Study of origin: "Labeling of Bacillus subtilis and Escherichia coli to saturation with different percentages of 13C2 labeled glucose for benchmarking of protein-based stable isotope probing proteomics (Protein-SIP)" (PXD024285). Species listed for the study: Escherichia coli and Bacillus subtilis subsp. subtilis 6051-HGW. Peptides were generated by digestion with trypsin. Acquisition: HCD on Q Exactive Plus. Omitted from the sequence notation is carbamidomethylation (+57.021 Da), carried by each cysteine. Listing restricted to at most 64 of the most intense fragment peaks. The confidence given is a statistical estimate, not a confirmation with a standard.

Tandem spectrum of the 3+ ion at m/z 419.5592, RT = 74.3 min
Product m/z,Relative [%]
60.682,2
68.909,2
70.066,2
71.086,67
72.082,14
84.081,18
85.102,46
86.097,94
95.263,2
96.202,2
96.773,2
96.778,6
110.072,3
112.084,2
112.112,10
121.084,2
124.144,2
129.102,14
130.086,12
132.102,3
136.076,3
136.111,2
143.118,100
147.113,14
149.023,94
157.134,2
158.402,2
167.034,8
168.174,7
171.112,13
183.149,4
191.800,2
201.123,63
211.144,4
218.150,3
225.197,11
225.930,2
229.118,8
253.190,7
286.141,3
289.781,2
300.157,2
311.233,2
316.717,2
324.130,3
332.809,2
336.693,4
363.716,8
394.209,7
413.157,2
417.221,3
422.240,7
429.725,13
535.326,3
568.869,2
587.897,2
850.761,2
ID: GLDIADHIGFAK
How sure: 99%
Alternative assignments: none found
Chemical formula: C57H89N15O17; Theoretical neutral mass: 1255.6561 Da; Precursor error: -0.3 ppm; Backbone bonds with an ion: 9 of 11; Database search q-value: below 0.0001; Organism: Bacillus subtilis; Neutral mass: 1255.656 Da
Assigned peaks: a_2 = 143.118; immonium L/I = 86.097; y_2-NH3 = 201.123; immonium K-NH3 = 84.081; y_1-H2O = 129.102; y_1 = 147.113; b_2 = 171.112; y_8^2+ = 429.725; y_1-NH3 = 130.086; LD internal = 229.118; y_7^2+ = 394.209; y_4 = 422.240; y_6^2+ = 336.693; immonium H = 110.072; y_5 = 535.326; y_2 = 218.150; ADH internal = 324.130; b_3 = 286.141; DIA internal = 300.157